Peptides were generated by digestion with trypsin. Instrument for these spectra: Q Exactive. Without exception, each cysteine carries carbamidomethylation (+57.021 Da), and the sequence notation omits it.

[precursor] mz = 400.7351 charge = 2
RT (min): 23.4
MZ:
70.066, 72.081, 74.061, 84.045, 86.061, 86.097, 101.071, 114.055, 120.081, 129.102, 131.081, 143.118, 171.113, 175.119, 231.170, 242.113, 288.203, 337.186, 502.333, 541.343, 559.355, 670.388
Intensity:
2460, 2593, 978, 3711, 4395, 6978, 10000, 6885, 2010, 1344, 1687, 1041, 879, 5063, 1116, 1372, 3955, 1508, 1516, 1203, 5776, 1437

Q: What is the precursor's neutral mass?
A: Neutral mass = 2 × (m/z − 1.00728) = 799.456 Da.

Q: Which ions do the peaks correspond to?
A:
- immonium T, 74.06
- immonium Q-NH3, 84.05
- a1, 86.06
- immonium L/I, 86.10
- immonium Q, 101.07
- b1, 114.06
- y1, 175.12
- b2, 242.11
- y2, 288.20
- y4, 502.33
- y5-H2O, 541.34
- y5, 559.36
- y6-NH3, 670.39

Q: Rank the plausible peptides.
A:
- [Acetyl]-AQGTLIR 99%

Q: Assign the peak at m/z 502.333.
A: The peak at m/z 502.333 is the ion y4, which here means the last 4 residues (TLIR), charge 1+.

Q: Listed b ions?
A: b1 and b2.